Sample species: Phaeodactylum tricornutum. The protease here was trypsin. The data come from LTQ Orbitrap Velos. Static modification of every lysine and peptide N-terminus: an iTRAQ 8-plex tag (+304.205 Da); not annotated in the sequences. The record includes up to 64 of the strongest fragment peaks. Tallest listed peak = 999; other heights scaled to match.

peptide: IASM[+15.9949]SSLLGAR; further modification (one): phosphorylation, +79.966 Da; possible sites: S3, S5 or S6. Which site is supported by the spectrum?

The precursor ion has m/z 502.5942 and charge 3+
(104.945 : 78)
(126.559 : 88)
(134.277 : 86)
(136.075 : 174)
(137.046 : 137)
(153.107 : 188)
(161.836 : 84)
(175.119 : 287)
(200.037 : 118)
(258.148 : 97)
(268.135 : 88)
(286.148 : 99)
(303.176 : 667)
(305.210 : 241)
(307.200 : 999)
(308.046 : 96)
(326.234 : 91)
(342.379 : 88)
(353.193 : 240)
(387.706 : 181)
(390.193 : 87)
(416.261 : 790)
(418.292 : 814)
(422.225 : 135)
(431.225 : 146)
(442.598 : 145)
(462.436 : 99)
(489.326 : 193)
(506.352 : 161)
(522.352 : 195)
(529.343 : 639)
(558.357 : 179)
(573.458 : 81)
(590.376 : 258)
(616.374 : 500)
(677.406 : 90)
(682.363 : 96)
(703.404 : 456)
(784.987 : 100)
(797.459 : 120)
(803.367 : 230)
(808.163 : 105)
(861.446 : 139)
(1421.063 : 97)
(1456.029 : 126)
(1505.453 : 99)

Assigned site S3: IAS[+79.9663]M[+15.9949]SSLLGAR. Modification at S3 explains y7 at 703.404 and b4 at 803.367; modification at S5 does not. Judged by y6 at 616.374, y7 at 703.404 and b4 at 803.367, the fit is to S3 and not to S6.

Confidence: confident
What each peak is:
y1	175.119
y3	303.176
y4	416.261
y5	529.343
y6	616.374
y7	703.404
b1	418.292
b2	489.326
b4	803.367
y3-17	286.148
b3-98	558.357
cleaved tag	305.210